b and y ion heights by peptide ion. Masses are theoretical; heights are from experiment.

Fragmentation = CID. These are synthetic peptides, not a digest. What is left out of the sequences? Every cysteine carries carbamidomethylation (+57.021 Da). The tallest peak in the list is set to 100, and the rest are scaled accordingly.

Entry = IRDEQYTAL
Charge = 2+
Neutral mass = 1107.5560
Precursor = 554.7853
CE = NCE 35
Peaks
picco 203.139: 12 [y2]
picco 257.635: 1 [b4^2]
picco 270.192: 1 [b2]
picco 304.187: 7 [y3]
picco 385.219: 1 [b3]
picco 453.719: 13 [b7^2]
picco 467.250: 11 [y4]
picco 489.238: 100 [b8^2]
picco 498.243: 1 [y8^2]
picco 514.262: 2 [b4]
picco 595.309: 1 [y5]
picco 642.321: 10 [b5]
picco 724.351: 1 [y6]
picco 805.384: 18 [b6]
picco 839.378: 1 [y7]
picco 906.432: 34 [b7]
picco 977.469: 24 [b8]
picco 995.479: 1 [y8]

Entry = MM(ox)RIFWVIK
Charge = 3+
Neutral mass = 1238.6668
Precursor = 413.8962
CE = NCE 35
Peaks
picco 147.113: 12 [y1]
picco 180.136: 2 [y3^2]
picco 218.096: 3 [b3^2]
picco 273.176: 5 [y4^2]
picco 274.638: 7 [b4^2]
picco 279.083: 36 [b2]
picco 346.710: 5 [y5^2]
picco 348.172: 13 [b5^2]
picco 359.265: 18 [y3]
picco 403.252: 7 [y6^2]
picco 435.184: 5 [b3]
picco 441.212: 10 [b6^2]
picco 481.303: 13 [y7^2]
picco 490.746: 19 [b7^2]
picco 545.345: 33 [y4]
picco 547.288: 7 [b8^2]
picco 548.268: 10 [b4]
picco 554.820: 100 [y8^2]
picco 692.413: 11 [y5]
picco 695.337: 6 [b5]
picco 805.497: 1 [y6]
picco 881.416: 2 [b6]
picco 980.484: 5 [b7]

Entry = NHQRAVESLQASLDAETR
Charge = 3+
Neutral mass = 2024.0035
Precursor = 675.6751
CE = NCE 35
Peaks
picco 238.627: 1 [y4^2]
picco 252.109: 5 [b2]
picco 276.167: 17 [y2]
picco 296.140: 2 [y5^2]
picco 304.157: 2 [b5^2]
picco 380.168: 4 [b3]
picco 396.198: 2 [y7^2]
picco 405.209: 11 [y3]
picco 418.212: 13 [b7^2]
picco 431.717: 4 [y8^2]
picco 461.728: 24 [b8^2]
picco 476.246: 32 [y4]
picco 518.270: 35 [b9^2]
picco 536.269: 5 [b4]
picco 552.288: 15 [y10^2]
picco 582.299: 100 [b10^2]
picco 591.273: 55 [y5]
picco 607.306: 4 [b5]
picco 617.818: 72 [b11^2]
picco 661.334: 50 [b12^2]
picco 704.357: 31 [y6]
picco 706.374: 11 [b6]
picco 717.876: 19 [b13^2]
picco 745.378: 4 [y14^2]
picco 775.390: 31 [b14^2]
picco 791.389: 84 [y7]
picco 823.429: 6 [y15^2]
picco 835.417: 11 [b7]
picco 862.427: 73 [y8]
picco 875.429: 29 [b16^2]
picco 887.458: 18 [y16^2]
picco 922.449: 8 [b8]
picco 925.953: 13 [b17^2]
picco 955.988: 5 [y17^2]
picco 990.485: 47 [y9]
picco 1035.533: 18 [b9]
picco 1103.569: 2 [y10]
picco 1163.592: 6 [b10]
picco 1190.601: 4 [y11]
picco 1234.629: 1 [b11]
picco 1489.749: 1 [y14]

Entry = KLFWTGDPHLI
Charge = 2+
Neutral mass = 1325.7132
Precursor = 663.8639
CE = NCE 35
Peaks
picco 242.186: 1 [b2]
picco 245.186: 1 [y2]
picco 297.666: 1 [y5^2]
picco 326.177: 1 [y6^2]
picco 367.205: 1 [b6^2]
picco 382.245: 2 [y3]
picco 389.255: 1 [b3]
picco 424.719: 1 [b7^2]
picco 473.245: 1 [b8^2]
picco 479.298: 58 [y4]
picco 541.775: 18 [b9^2]
picco 543.274: 1 [y9^2]
picco 575.334: 3 [b4]
picco 594.325: 1 [y5]
picco 598.317: 20 [b10^2]
picco 599.816: 1 [y10^2]
picco 651.346: 1 [y6]
picco 676.382: 1 [b5]
picco 733.403: 1 [b6]
picco 752.394: 3 [y7]
picco 848.430: 100 [b7]
picco 938.473: 3 [y8]
picco 945.483: 1 [b8]
picco 1082.542: 3 [b9]
picco 1085.542: 3 [y9]
picco 1195.626: 1 [b10]
picco 1198.625: 2 [y10]

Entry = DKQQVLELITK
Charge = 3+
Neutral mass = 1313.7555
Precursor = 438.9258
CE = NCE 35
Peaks
picco 147.113: 4 [y1]
picco 181.126: 1 [y3^2]
picco 186.598: 1 [b3^2]
picco 237.668: 4 [y4^2]
picco 244.129: 5 [b2]
picco 248.160: 13 [y2]
picco 250.627: 9 [b4^2]
picco 300.161: 62 [b5^2]
picco 302.189: 3 [y5^2]
picco 356.703: 66 [b6^2]
picco 358.731: 36 [y6^2]
picco 361.245: 25 [y3]
picco 372.188: 4 [b3]
picco 408.265: 8 [y7^2]
picco 421.224: 36 [b7^2]
picco 472.295: 2 [y8^2]
picco 474.329: 23 [y4]
picco 477.766: 17 [b8^2]
picco 500.246: 46 [b4]
picco 534.308: 8 [b9^2]
picco 536.324: 9 [y9^2]
picco 584.832: 22 [b10^2]
picco 599.315: 38 [b5]
picco 600.372: 14 [y10^2]
picco 603.371: 84 [y5]
picco 712.399: 5 [b6]
picco 716.455: 100 [y6]
picco 815.524: 3 [y7]
picco 841.441: 3 [b7]
picco 954.525: 2 [b8]

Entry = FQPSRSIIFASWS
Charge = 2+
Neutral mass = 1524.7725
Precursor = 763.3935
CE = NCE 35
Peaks
picco 276.134: 20 [b2]
picco 292.129: 16 [y2]
picco 352.180: 1 [b6^2]
picco 373.187: 1 [b3]
picco 379.161: 13 [y3]
picco 450.198: 13 [y4]
picco 460.219: 2 [b4]
picco 465.264: 2 [b8^2]
picco 574.317: 13 [b10^2]
picco 577.304: 3 [y10^2]
picco 597.267: 54 [y5]
picco 616.320: 9 [b5]
picco 617.833: 17 [b11^2]
picco 625.830: 100 [y11^2]
picco 689.859: 9 [y12^2]
picco 703.352: 39 [b6]
picco 710.351: 70 [y6]
picco 710.872: 70 [b12^2]
picco 816.436: 28 [b7]
picco 823.435: 1 [y7]
picco 910.467: 3 [y8]
picco 929.520: 88 [b8]
picco 1066.568: 1 [y9]
picco 1076.589: 48 [b9]
picco 1147.626: 70 [b10]
picco 1153.600: 1 [y10]
picco 1234.658: 34 [b11]
picco 1250.653: 73 [y11]
picco 1378.711: 1 [y12]

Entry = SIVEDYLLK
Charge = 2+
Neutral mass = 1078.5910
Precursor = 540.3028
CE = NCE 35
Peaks
picco 201.123: 22 [b2]
picco 260.197: 3 [y2]
picco 300.192: 7 [b3]
picco 326.189: 1 [y5^2]
picco 373.281: 2 [y3]
picco 390.711: 1 [y6^2]
picco 429.234: 3 [b4]
picco 440.245: 17 [y7^2]
picco 496.787: 7 [y8^2]
picco 536.344: 1 [y4]
picco 544.261: 1 [b5]
picco 651.371: 8 [y5]
picco 707.325: 1 [b6]
picco 780.414: 29 [y6]
picco 820.409: 3 [b7]
picco 879.482: 100 [y7]
picco 933.493: 4 [b8]
picco 992.566: 1 [y8]